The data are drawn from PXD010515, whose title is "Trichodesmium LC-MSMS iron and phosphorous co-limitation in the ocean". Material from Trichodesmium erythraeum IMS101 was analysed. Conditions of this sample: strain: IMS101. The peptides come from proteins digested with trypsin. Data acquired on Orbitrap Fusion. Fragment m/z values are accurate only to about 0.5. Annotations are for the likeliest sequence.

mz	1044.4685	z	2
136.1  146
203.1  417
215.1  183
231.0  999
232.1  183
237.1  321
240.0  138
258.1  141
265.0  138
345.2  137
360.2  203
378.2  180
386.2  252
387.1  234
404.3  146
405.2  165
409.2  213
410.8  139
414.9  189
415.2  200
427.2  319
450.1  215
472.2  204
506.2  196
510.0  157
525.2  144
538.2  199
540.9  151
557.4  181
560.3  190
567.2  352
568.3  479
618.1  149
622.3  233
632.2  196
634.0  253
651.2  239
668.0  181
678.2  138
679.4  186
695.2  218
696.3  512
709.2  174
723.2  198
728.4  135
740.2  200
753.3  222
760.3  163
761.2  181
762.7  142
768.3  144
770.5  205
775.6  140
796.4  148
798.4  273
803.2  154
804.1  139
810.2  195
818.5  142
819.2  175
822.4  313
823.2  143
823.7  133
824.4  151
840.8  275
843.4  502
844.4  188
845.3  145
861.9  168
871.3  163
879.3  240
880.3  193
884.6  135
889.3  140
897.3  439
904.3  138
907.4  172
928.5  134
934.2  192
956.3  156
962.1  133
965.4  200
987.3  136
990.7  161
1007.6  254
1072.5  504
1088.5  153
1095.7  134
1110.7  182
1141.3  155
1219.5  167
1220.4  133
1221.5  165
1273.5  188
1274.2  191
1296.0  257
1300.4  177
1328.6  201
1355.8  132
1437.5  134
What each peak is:
- 404.3: y3
- 567.2: y4
- 696.3: y5
- 843.4: y6
- 1072.5: y8
- 1219.5: y9
- 822.4: y12 2+
- 231.0: b2
- 709.2: b6
- 258.1: y2-H2O
- 386.2: y3-H2O
- 427.2: b4-H2O
- 203.1: a2
- 136.1: imm. Y
- 844.4: y6 iso1
- 1220.4: y9 iso1
Sequences that fit:
1) TELTYTC[+57.0215]FTQFEYQEK | very high, 99%
Molecular formula: C94H134N20O32S; Calculated mass: 2086.9194 Da; Error: +1.5 ppm; Matched intensity: 25%; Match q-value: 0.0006; Protein: Uncharacterized protein (Tery_0837, Q117S4); Location: 346-361; Species: Trichodesmium erythraeum; Neutral mass: 2086.922 Da